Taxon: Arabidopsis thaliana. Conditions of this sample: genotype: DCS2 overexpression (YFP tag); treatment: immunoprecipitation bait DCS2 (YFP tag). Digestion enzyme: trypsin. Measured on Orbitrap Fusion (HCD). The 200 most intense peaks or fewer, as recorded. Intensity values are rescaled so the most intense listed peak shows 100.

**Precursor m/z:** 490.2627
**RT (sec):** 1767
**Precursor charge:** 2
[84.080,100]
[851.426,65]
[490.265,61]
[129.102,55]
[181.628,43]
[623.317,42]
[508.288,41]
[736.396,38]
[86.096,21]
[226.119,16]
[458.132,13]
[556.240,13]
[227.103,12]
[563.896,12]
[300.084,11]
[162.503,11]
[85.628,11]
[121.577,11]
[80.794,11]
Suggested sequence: KDLDYIGR (confident, 99%)
Modified residues: none; Chemical formula: C43H70N12O14; Explained intensity: 68%; Cleavages seen: 4 of 7; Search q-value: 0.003; Measured neutral mass: 978.511 Da
Peaks accounted for:
84.080: imm(K-NH3)
86.096: imm(L/I)
226.119: b2-H2O+
227.103: b2-NH3+
490.265: prec++
508.288: y4+
623.317: y5+
736.396: y6+
851.426: y7+